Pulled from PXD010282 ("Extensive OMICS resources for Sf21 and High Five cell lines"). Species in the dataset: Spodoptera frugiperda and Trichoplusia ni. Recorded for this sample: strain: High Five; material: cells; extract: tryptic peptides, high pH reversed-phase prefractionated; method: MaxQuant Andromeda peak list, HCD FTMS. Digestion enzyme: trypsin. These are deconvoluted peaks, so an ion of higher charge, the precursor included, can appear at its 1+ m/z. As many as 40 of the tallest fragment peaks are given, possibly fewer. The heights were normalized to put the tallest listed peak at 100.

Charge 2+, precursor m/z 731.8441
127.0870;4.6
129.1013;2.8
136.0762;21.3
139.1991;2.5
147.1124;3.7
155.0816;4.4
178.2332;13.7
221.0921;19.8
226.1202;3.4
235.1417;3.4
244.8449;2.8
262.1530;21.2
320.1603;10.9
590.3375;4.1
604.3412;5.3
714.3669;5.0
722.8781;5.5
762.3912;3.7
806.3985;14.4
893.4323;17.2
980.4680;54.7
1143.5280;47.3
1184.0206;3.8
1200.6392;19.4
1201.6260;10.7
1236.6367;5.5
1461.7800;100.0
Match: YGVYSSSDITSQR (99%)
Molecular formula: C62H95N17O24; Monoisotopic mass: 1461.6736 Da; Error: +0.0 ppm; Protein match: Protein lingerer-like (LOC113503108, A0A7E5WKS7); Residues: 321-333; Precursor neutral mass: 1461.674 Da; Peptide ends: one end was not made by the enzyme
Ions assigned: 136.0762 = immonium Y, 221.0921 = b2, 320.1603 = b3, 604.3412 = y5, 806.3985 = y7, 893.4323 = y8, 980.4680 = y9, 1143.5280 = y10